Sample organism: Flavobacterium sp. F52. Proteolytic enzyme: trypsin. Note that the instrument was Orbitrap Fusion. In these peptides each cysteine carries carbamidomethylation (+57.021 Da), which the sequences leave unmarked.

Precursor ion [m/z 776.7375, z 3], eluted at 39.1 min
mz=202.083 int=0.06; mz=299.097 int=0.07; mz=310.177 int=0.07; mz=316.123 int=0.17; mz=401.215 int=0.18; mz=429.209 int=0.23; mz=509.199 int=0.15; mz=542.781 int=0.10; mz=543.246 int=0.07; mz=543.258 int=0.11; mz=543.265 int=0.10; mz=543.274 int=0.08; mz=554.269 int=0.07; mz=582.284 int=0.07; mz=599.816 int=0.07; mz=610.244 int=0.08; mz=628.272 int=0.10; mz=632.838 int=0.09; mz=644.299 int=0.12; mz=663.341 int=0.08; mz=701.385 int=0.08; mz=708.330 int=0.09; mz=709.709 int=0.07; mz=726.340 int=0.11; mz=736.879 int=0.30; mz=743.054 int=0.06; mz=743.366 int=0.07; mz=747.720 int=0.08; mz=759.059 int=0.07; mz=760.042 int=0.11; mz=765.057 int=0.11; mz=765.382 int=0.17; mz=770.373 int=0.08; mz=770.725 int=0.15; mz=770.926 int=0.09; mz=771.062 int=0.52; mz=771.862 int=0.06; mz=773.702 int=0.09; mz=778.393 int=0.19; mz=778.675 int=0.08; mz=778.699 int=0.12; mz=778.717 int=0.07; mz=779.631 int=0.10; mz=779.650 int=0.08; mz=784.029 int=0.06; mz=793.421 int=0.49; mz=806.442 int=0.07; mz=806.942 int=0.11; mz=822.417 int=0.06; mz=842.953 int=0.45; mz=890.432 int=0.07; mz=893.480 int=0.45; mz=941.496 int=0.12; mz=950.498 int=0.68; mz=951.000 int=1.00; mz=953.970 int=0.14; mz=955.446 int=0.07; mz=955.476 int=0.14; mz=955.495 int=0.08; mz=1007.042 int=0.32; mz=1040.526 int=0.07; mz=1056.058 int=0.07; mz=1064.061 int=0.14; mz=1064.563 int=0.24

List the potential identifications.
SNNLNTVIFQIRPTADAYYK
Probability: 99%

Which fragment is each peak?
310.177	y2
542.781	y9^2+
663.341	y11^2+
736.879	y12^2+
793.421	y13^2+
842.953	y14^2+
893.480	y15^2+
950.498	y16^2+
1007.042	y17^2+
1064.061	y18^2+
709.709	y18^3+
747.720	y19^3+
202.083	b2
316.123	b3
429.209	b4
543.258	b5
644.299	b6
743.366	b7
941.496	y16-18^2+
299.097	b3-17
726.340	b7-17
401.215	a4
770.725	precursor-18^3+
771.062	precursor-17^3+
951.000	y16^2+ isotope
1064.563	y18^2+ isotope